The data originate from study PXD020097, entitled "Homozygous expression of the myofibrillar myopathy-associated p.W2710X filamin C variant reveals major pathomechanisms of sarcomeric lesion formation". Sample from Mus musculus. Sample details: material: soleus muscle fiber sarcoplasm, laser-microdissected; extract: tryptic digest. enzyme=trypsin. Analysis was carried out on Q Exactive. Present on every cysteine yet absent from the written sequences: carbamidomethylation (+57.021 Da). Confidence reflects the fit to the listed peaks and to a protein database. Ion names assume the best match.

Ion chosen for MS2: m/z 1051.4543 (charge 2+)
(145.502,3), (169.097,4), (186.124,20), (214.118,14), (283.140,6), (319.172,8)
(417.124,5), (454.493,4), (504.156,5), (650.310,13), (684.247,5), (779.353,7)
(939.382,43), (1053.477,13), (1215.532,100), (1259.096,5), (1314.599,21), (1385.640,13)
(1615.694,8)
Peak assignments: 319.172 (y3), 650.310 (y6), 779.353 (y7), 939.382 (y8), 1215.532 (y10), 1314.599 (y11), 1385.640 (y12), 1615.694 (y14), 214.118 (b2), 283.140 (b3-H2O), 186.124 (a2), 417.124 (internal ADDD)
Candidate: NVSADDDAVYICETTEGSR
Assignment confidence: 99%
Other candidates: -
Mods: only the fixed ones; Chemical formula: C84H132N24O37S; Calculated mass: 2100.8906 Da; Intensity explained: 87%; Bonds covered: 9 of 18; Source protein: Obscurin (Obscn, A2AAJ9); Taxon: Mus musculus; Measured neutral mass: 2100.894 Da